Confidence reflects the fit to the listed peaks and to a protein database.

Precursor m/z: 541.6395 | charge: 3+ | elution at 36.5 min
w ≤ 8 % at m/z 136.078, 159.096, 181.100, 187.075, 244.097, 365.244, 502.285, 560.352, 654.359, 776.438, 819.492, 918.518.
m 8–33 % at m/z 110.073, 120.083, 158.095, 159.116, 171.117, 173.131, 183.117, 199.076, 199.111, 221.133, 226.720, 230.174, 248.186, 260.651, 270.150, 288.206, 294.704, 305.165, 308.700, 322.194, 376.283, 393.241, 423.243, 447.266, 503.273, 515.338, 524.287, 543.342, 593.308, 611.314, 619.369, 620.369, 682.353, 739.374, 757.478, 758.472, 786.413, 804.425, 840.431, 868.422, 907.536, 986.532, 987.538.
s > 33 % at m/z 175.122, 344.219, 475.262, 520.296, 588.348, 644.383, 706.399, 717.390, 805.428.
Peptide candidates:
* [+229.1629]-NMIESLSVPTFR [0.99]
Molecular formula: C69[13C]4H120N17[15N]O21S; Theoretical neutral mass: 1621.8701 Da; Precursor error: +16.4 ppm; Intensity explained: 61%; Cleavages seen: 11 of 11; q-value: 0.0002
Labelled peaks: 520.296 is y4, 475.262 is b2, 175.122 is y1, 717.390 is b4, 344.219 is b1, 588.348 is b3, 706.399 is y6, 804.425 is b5, 230.174 is tag ion, 503.273 is y4-NH3, 786.413 is b5-H2O, 120.083 is Imm-F, 447.266 is a2, 986.532 is b7-H2O, 423.243 is y3, 305.165 is y2-NH3, 260.651 is y4++, 158.095 is y1-NH3, 619.369 is y5, 199.111 is internal-PT, 171.117 is internal-PT-CO, 322.194 is y2, 560.352 is a3, 776.438 is a5, 181.100 is internal-PT-H2O, 502.285 is y4-H2O, 819.492 is y7

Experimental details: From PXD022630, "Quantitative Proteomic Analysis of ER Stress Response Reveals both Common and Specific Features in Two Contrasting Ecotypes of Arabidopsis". Biological source: Arabidopsis thaliana. The peptides come from proteins digested with trypsin. Acquisition details: instrument Q Exactive, fragmentation HCD.